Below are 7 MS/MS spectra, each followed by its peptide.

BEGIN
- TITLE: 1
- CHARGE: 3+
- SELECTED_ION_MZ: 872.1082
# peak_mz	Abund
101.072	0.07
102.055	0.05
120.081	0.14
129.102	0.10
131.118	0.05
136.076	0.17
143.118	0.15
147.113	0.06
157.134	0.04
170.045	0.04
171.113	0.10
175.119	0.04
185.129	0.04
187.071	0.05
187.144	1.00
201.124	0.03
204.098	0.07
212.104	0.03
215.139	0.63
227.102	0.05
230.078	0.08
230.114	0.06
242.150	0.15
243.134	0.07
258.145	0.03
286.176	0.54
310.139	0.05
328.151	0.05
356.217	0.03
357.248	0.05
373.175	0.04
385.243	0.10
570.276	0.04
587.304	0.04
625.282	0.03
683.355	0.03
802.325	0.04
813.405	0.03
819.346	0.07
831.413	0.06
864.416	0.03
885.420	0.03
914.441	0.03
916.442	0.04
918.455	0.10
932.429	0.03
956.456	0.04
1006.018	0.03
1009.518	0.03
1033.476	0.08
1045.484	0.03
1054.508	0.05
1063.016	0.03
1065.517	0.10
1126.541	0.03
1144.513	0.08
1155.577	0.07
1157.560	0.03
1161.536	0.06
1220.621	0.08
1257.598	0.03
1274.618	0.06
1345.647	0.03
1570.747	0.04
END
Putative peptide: TIAVSDPETIELAIQTLKEENDNA
Probability: 99%
Alternatives: n/a
Matched peaks: 187.144 = a2 | 215.139 = b2 | 286.176 = b3 | 143.118 = int AV-CO | 242.150 = int IQ | 171.113 = int AV | 385.243 = b4 | 1144.513 = y10-NH3 | 230.078 = int ND | 1033.476 = y9 | 101.072 = Q immonium | 819.346 = y7 | 243.134 = int IE | 204.098 = y2 | 1274.618 = y11 | 1161.536 = y10 | 230.114 = int QT | 227.102 = int PE | 328.151 = int PET | 102.055 = E immonium | 310.139 = int PET-H2O | 187.071 = y2-NH3 | 357.248 = a4 | 570.276 = int PETIE | 157.134 = int IA-CO | 185.129 = int IA | 802.325 = y7-NH3 | 1570.747 = y14-NH3 | 587.304 = b6 | 1009.518 = b10-H2O | 1345.647 = y12 | 683.355 = int PETIEL | 813.405 = b8 | 932.429 = y8 | 1257.598 = y11-NH3 | 212.104 = int QT-H2O | 914.441 = b9 | 1063.016 = y19-H2O++ | 258.145 = int KE | 356.217 = int IEL

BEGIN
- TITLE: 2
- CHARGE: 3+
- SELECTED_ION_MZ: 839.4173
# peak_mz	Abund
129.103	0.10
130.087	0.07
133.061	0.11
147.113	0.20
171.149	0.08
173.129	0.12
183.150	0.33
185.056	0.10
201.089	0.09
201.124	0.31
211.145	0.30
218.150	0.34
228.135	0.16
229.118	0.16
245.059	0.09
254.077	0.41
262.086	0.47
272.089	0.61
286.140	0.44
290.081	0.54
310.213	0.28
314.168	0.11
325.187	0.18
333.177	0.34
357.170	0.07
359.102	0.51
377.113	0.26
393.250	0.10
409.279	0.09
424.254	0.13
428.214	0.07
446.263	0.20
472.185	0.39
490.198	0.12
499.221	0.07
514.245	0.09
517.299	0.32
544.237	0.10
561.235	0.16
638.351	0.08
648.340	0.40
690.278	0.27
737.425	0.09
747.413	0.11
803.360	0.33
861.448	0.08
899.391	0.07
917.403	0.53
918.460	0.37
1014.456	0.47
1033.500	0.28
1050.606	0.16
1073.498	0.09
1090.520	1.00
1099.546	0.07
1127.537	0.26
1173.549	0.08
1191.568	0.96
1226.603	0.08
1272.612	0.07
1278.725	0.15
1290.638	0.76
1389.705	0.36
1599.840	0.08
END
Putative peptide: DC[+71.0371]SIAEINPLVVTGDGNVMALDAK
Probability: 90%
Alternatives: n/a
Matched peaks: 1090.520 = y11 | 1191.568 = y12 | 1290.638 = y13 | 290.081 = b2 | 917.403 = b8 | 359.102 = b3-H2O | 262.086 = a2 | 1014.456 = b9 | 648.340 = y6 | 472.185 = b4-H2O | 1389.705 = y14 | 218.150 = y2 | 333.177 = y3 | 183.150 = int PL-CO | 803.360 = b7 | 517.299 = y5 | 201.124 = y2-NH3 | 211.145 = int PL | 310.213 = int PLV | 1033.500 = y10 | 690.278 = b6 | 1127.537 = b10 | 377.113 = b3 | 446.263 = y4 | 147.113 = y1 | 325.187 = int INP | 228.135 = int IN | 229.118 = int LD | 561.235 = b5 | 424.254 = int NPLV | 490.198 = b4 | 747.413 = y7 | 129.103 = y1-H2O | 1073.498 = y11-NH3 | 409.279 = int PLVV | 201.089 = int AE | 1173.549 = y12-H2O | 861.448 = y8 | 1599.840 = y16 | 1226.603 = b11 | 130.087 = y1-NH3 | 899.391 = b8-H2O | 1099.546 = a10 | 428.214 = int AEIN

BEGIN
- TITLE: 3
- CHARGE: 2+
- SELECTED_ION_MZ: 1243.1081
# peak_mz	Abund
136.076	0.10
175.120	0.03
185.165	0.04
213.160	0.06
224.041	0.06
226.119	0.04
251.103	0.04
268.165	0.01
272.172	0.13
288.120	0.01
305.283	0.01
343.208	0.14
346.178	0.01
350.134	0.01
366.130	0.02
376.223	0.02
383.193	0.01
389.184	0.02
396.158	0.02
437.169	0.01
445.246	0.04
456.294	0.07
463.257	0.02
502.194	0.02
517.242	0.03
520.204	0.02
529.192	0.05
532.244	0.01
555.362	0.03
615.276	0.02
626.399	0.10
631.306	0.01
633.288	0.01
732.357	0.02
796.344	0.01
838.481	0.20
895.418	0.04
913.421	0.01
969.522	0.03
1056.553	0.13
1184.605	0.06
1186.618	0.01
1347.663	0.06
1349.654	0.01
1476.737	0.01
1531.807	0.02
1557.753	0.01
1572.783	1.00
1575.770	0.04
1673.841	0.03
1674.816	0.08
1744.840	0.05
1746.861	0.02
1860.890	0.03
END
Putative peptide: LVYSYDATPQYQSMPDAVIAPR
Probability: 99%
Alternatives: n/a
Matched peaks: 1572.783 = y14 | 838.481 = y8 | 343.208 = y3 | 272.172 = y2 | 1056.553 = y10 | 626.399 = y6 | 136.076 = Y immonium | 456.294 = y4 | 213.160 = b2 | 1347.663 = y12 | 1184.605 = y11 | 529.192 = int YSYD | 445.246 = b4-H2O | 226.119 = int PQ | 251.103 = int YS | 895.418 = b8-H2O | 185.165 = a2 | 969.522 = y9 | 517.242 = int PQYQ | 175.120 = y1 | 1673.841 = y15 | 555.362 = y5 | 389.184 = int PQY | 463.257 = b4 | 376.223 = b3 | 366.130 = int SYD | 350.134 = int YDA | 383.193 = int PDAV | 437.169 = int SYDA | 288.120 = int DAT | 913.421 = b8

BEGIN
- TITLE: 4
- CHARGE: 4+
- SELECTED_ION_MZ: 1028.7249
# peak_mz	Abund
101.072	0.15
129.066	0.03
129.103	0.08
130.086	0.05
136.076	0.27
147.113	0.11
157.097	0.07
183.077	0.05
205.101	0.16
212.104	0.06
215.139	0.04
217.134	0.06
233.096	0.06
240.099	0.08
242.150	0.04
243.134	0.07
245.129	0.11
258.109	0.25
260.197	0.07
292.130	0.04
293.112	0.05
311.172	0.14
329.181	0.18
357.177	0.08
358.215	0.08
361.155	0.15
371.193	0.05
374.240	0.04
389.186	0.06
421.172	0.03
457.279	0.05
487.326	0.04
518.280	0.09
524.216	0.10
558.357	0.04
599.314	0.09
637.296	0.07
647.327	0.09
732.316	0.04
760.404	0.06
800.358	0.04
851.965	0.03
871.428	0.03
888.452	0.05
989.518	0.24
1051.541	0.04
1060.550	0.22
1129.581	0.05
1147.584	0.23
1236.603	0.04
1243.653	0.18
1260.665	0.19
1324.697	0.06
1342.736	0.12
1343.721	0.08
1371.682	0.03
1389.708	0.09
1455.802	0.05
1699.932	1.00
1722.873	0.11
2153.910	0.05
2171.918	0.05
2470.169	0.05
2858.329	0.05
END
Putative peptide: TMQYLYANGDQHVFMDTSSYEQLELSATQIEEELK
Probability: 90%
Alternatives: n/a
Matched peaks: 136.076 = Y immonium | 258.109 = int EQ | 989.518 = y8 | 1147.584 = y10 | 1060.550 = y9 | 1260.665 = y11 | 1243.653 = y11-NH3 | 205.101 = a2 | 101.072 = Q immonium | 361.155 = b3 | 147.113 = y1 | 524.216 = b4 | 1389.708 = y12 | 518.280 = y4 | 647.327 = y5 | 129.103 = y1-H2O | 240.099 = int EQ-H2O | 260.197 = y2 | 637.296 = b5 | 243.134 = int LE | 233.096 = b2 | 760.404 = y6 | 1129.581 = y10-H2O | 2171.918 = b19-H2O | 130.086 = y1-NH3 | 293.112 = int YE | 888.452 = y7 | 371.193 = int EQL | 292.130 = int QY | 215.139 = int LE-CO | 800.358 = b6 | 242.150 = int QL | 421.172 = int YEQ | 1371.682 = y12-H2O | 871.428 = y7-NH3

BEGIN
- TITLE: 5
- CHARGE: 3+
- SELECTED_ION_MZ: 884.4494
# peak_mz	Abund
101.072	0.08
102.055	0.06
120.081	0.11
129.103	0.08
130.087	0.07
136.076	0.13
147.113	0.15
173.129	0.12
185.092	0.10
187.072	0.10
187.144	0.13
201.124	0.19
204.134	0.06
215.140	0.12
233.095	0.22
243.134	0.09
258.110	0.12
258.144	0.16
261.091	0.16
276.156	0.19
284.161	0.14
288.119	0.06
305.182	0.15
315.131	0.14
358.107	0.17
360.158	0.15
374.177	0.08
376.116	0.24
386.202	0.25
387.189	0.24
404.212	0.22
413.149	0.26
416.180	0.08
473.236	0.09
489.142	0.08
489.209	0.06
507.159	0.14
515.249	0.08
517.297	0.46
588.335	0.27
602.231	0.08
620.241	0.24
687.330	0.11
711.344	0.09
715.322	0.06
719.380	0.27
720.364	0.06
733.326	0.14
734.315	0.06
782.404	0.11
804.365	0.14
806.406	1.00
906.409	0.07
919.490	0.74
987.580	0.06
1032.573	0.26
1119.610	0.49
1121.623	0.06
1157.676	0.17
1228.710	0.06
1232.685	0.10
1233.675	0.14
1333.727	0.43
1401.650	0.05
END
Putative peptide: EMDMLLATGEQVTISLLSMALQEK
Probability: 99%
Alternatives: n/a
Matched peaks: 806.406 = y7 | 919.490 = y8 | 1119.610 = y10 | 517.297 = y4 | 1333.727 = y12 | 719.380 = y6 | 588.335 = y5 | 1032.573 = y9 | 386.202 = y3-H2O | 387.189 = y3-NH3 | 620.241 = b5 | 376.116 = b3 | 233.095 = a2 | 404.212 = y3 | 276.156 = y2 | 201.124 = int VT | 358.107 = b3-H2O | 261.091 = b2 | 258.144 = y2-H2O | 360.158 = int DML | 147.113 = y1 | 733.326 = b6 | 804.365 = b7 | 315.131 = int GEQ | 507.159 = b4 | 187.144 = int TI-CO | 173.129 = int VT-CO | 258.110 = int EQ | 215.140 = int TI | 187.072 = int GE | 1232.685 = y11 | 101.072 = Q immonium | 129.103 = y1-H2O | 489.142 = b4-H2O | 602.231 = b5-H2O | 416.180 = int TGEQ | 130.087 = y1-NH3 | 288.119 = int TGE | 102.055 = a1 | 715.322 = b6-H2O | 1401.650 = b13-H2O

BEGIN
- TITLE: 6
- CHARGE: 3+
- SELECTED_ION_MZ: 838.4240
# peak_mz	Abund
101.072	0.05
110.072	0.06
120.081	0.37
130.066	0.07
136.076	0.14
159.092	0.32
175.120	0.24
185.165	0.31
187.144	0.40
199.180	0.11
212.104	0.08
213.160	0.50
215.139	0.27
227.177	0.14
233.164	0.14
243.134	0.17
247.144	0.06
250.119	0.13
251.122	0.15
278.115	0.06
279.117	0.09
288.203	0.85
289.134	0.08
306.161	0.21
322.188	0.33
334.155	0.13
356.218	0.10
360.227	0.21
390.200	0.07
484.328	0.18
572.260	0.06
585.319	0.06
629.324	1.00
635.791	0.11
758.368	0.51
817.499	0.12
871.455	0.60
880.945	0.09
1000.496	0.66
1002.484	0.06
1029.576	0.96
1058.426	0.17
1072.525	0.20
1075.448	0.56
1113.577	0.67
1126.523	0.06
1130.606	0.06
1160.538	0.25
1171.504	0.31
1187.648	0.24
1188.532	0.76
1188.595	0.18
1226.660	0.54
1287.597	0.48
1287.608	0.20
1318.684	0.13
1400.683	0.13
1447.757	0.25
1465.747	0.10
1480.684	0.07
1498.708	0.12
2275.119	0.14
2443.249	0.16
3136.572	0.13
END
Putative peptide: WFDGKDDPNLVILEIEPEDIR
Probability: 99%
Alternatives: n/a
Matched peaks: 629.324 = y5 | 288.203 = y2 | 1188.532 = b10 | 1113.577 = y9 | 1000.496 = y8 | 871.455 = y7 | 1075.448 = b9 | 1226.660 = y10 | 758.368 = y6 | 213.160 = int LV | 1287.597 = b11 | 120.081 = F immonium | 159.092 = W immonium | 185.165 = int LV-CO | 1171.504 = b10-NH3 | 215.139 = int LE-CO | 1160.538 = a10 | 175.120 = y1 | 306.161 = a2 | 243.134 = int LE | 1058.426 = b9-NH3 | 227.177 = int IL | 1400.683 = b12 | 334.155 = b2 | 635.791 = b11-NH3++ | 199.180 = int IL-CO | 356.218 = int ILE | 212.104 = int PN

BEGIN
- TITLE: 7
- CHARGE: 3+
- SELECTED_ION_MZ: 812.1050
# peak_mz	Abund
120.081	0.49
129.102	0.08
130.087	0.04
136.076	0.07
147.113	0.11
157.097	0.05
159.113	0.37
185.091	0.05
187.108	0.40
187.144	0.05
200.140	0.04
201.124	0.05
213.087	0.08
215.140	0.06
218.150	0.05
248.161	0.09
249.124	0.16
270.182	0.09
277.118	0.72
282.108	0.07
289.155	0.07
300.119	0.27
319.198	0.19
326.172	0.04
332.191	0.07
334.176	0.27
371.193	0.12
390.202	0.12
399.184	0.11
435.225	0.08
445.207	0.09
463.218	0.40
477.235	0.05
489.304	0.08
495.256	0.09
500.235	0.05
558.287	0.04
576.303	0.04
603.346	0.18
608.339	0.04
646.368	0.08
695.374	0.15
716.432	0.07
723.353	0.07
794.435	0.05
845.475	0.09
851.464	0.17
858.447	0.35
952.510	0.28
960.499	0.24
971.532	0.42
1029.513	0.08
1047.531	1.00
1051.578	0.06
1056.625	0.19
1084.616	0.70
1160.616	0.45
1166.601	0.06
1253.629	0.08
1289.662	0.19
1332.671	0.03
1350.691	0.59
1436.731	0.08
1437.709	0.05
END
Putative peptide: RIQFTPDLLPSDVTGVSIYNAK
Probability: 99%
Alternatives: n/a
Matched peaks: 1084.616 = b9 | 1350.691 = y13 | 120.081 = F immonium | 971.532 = b8 | 858.447 = b7 | 952.510 = y9 | 300.119 = int PSD | 1056.625 = a9 | 851.464 = y8 | 695.374 = y6 | 399.184 = int PSDV | 147.113 = y1 | 495.256 = y4 | 129.102 = y1-H2O | 646.368 = b5 | 1253.629 = y12 | 136.076 = Y immonium | 282.108 = int PSD-H2O | 332.191 = y3 | 1166.601 = y11 | 1051.578 = y10 | 201.124 = y2-NH3 | 794.435 = y7 | 218.150 = y2 | 500.235 = int PSDVT | 200.140 = y2-H2O | 130.087 = y1-NH3 | 608.339 = y5 | 326.172 = int PDL | 1332.671 = y13-H2O

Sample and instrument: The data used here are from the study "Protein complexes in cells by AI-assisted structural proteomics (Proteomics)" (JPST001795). The origin of the sample is Bacillus subtilis subsp. subtilis str. 168. Digestion protease: trypsin. Instrument for these spectra: Q Exactive.